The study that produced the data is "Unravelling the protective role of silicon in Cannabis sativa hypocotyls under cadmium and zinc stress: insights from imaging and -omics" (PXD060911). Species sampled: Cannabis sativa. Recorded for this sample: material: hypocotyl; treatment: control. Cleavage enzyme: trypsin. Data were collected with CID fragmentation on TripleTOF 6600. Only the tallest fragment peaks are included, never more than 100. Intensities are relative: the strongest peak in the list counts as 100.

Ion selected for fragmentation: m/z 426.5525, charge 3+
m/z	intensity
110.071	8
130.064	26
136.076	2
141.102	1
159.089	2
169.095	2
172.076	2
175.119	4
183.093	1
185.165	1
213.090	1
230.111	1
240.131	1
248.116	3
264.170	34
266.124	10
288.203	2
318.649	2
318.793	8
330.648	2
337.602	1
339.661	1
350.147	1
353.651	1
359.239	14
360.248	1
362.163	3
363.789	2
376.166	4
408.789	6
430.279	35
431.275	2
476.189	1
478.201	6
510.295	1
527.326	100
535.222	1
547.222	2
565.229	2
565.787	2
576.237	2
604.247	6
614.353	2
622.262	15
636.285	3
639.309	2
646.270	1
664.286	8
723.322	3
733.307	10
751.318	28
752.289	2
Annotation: 175.119 y1 +R, 288.203 y2 +I, 359.239 y3 +A, 430.279 y4 +A, 527.326 y5 +P, 264.170 y5++, 614.353 y6 +S, 266.124 b3 +GAH, 478.201 b5 +PD, 664.286 b6 +W, 751.318 b7 +S, 376.166 b7++, 510.295 y5-NH3, 248.116 b3-H2O, 646.270 b6-H2O, 733.307 b7-H2O, 636.285 a6, 723.322 a7, 350.147 int. HPD, 110.071 immonium H, 159.089 immonium W
Candidate sequences:
1) GAHPDWSPAAIR (99%)
Modified residues: none
Monoisotopic mass: 1276.6313 Da
Backbone bonds with an ion: 8 of 11
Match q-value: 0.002